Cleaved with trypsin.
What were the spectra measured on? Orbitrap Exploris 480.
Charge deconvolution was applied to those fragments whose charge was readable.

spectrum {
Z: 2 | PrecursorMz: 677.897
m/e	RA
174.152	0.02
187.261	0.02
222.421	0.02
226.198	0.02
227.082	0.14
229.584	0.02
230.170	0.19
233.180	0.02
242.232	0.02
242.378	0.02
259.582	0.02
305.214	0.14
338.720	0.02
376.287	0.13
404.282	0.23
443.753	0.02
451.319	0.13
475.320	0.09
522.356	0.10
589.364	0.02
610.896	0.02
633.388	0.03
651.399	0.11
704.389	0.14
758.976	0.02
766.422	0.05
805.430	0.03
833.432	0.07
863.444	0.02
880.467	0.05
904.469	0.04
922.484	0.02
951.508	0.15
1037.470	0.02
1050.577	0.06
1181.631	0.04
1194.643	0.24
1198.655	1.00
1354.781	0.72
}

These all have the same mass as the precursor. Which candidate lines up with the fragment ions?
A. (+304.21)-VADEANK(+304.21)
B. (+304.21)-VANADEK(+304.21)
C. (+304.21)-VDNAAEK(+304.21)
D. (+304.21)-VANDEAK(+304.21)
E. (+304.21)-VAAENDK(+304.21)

D, namely (+304.21)-VANDEAK(+304.21).

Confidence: 0.99
Fragment annotation:
  305.214 cleaved tag
  376.287 a1
  404.282 b1
  451.319 y1
  475.320 b2
  522.356 y2
  589.364 b3
  633.388 y3-H2O
  651.399 y3
  704.389 b4
  766.422 y4
  833.432 b5
  863.444 y5-NH3
  880.467 y5
  904.469 b6
  951.508 y6
  1354.781 precursor